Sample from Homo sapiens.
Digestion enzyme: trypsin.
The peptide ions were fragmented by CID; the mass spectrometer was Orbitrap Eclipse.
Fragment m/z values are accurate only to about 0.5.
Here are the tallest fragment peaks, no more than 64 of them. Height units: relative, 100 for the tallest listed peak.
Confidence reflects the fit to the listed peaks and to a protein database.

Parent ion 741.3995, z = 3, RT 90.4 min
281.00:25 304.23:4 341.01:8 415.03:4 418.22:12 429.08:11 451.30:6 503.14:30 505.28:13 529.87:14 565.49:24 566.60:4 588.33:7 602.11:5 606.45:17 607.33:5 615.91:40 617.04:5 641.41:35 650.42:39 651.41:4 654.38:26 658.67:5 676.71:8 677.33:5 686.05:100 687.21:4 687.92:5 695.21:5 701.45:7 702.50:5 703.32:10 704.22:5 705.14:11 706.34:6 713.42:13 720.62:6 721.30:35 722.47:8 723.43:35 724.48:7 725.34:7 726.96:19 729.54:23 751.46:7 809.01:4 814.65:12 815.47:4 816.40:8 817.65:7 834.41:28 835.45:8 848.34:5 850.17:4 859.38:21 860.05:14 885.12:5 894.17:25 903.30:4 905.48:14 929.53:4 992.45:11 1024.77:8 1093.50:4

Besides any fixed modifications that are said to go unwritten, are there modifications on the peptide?
Yes, the peptide is modified: a TMTpro tag on the N-terminus.

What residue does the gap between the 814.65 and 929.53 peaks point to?
gap=114.88; residue=aspartate (D); residue mass=115.03

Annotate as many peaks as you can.
ion	m/z
y2	304.23
y3	418.22
y4	505.28
b7++	529.87
b8++	565.49
y5	606.45
y5 13C	607.33
b9++	615.91
b10-H2O++	650.42
b11-H2O++	686.05
b4	701.45
y6-H2O	703.32
y6-H2O 13C	704.22
y13++	705.14
y6	721.30
y6 13C	722.47
b12++	751.46
b5	814.65
b5 13C	815.47
y7-H2O	816.40
y7	834.41
y7 13C	835.45
b14++	859.38
b15-H2O++	894.17
y8	905.48
b6	929.53
y9	992.45
b17++	1024.77
y10	1093.50

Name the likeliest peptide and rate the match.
{"(+304.21)-GIILLDEATSALDTSNER": "99%"}

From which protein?
ATP-binding cassette sub-family B member 6 (ABCB6, Q9NP58), residues 746 to 763.

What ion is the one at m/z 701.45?
m/z 701.45, ion b4, the first 4 residues (GIIL), charge 1+.